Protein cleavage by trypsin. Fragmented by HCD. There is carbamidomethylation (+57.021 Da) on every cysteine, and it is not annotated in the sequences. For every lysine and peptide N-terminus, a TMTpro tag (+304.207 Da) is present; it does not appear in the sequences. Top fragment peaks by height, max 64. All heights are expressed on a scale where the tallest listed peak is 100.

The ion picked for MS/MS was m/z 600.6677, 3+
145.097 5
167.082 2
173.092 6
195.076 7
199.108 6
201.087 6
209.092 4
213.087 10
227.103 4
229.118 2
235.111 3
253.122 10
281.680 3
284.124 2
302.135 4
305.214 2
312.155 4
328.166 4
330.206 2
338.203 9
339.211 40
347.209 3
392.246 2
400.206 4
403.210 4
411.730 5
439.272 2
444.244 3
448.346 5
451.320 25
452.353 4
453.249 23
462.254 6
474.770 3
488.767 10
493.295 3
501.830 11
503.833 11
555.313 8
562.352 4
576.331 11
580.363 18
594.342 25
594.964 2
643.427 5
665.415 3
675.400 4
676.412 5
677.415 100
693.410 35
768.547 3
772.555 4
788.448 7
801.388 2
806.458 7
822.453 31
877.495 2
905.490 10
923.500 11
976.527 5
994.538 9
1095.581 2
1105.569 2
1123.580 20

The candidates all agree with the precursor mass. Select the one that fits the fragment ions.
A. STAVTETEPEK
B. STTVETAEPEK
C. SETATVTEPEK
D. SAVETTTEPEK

The answer is STTVETAEPEK, option B. Matching b and y ions: 9 for A, 14 for B, 8 for C and 10 for D.

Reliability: 0.99
Peak labels: 677.415 [y3]; 339.211 [y3²⁺]; 693.410 [b4]; 822.453 [b5]; 451.320 [y1]; 594.342 [b3]; 1123.580 [b8]; 580.363 [y2]; 576.331 [b3-H2O]; 923.500 [b6]; 905.490 [b6-H2O]; 994.538 [b7]; 806.458 [y4]; 788.448 [y4-H2O]; 201.087 [internal AE]; 173.092 [internal TA]; 199.108 [internal EP-CO]; 976.527 [b7-H2O]; 145.097 [internal TA-CO]; 227.103 [internal EP]; 562.352 [y2-H2O]; 675.400 [b4-H2O]; 209.092 [internal EP-H2O]; 302.135 [internal ETA]; 665.415 [a4]; 493.295 [b2]; 281.680 [y2-H2O²⁺]; 392.246 [b1]; 229.118 [internal VE]; 305.214 [tag ion]; 877.495 [y5]; 1095.581 [a8]; 1105.569 [b8-H2O]; 330.206 [y3-H2O²⁺]; 284.124 [internal ETA-H2O]